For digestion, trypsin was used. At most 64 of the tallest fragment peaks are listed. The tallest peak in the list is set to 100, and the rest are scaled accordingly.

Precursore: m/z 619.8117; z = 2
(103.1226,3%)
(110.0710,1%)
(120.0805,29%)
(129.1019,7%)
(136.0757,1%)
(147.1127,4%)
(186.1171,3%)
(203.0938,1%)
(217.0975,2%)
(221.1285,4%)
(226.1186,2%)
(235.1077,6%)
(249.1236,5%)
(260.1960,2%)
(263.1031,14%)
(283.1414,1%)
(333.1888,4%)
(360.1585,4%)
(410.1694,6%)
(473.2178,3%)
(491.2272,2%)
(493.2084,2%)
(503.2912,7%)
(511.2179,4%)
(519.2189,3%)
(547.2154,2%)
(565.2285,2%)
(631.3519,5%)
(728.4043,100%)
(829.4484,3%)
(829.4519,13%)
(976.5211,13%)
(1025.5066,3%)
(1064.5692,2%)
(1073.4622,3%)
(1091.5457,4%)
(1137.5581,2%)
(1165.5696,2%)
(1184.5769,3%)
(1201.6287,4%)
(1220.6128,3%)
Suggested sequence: FDFTPQGIASR
Confidence in the match: very strong, 99%
Modified residues: none
Elemental formula: C56H83N15O17
Share of listed intensity explained: 77%
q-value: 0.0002
Order not shown by the fragments: G7-I8, A9-R11
Assigned peaks:
(103.1226,3%) "?"
(110.0710,1%) "?"
(120.0805,29%) "imm F"
(129.1019,7%) "?"
(136.0757,1%) "?"
(147.1127,4%) "?"
(186.1171,3%) "?"
(203.0938,1%) "?"
(217.0975,2%) "?"
(221.1285,4%) "int. FT-CO"
(226.1186,2%) "int. PQ"
(235.1077,6%) "a2"
(249.1236,5%) "int. FT"
(260.1960,2%) "?"
(263.1031,14%) "b2"
(283.1414,1%) "int. PQG"
(333.1888,4%) "y3"
(360.1585,4%) "?"
(410.1694,6%) "b3"
(473.2178,3%) "?"
(491.2272,2%) "?"
(493.2084,2%) "b4-H2O"
(503.2912,7%) "y5"
(511.2179,4%) "b4"
(519.2189,3%) "?"
(547.2154,2%) "?"
(565.2285,2%) "?"
(631.3519,5%) "y6"
(728.4043,100%) "y7"
(829.4484,3%) "?"
(829.4519,13%) "y8"
(976.5211,13%) "y9"
(1025.5066,3%) "?"
(1064.5692,2%) "?"
(1073.4622,3%) "?"
(1091.5457,4%) "y10"
(1137.5581,2%) "?"
(1165.5696,2%) "?"
(1184.5769,3%) "?"
(1201.6287,4%) "?"
(1220.6128,3%) "?"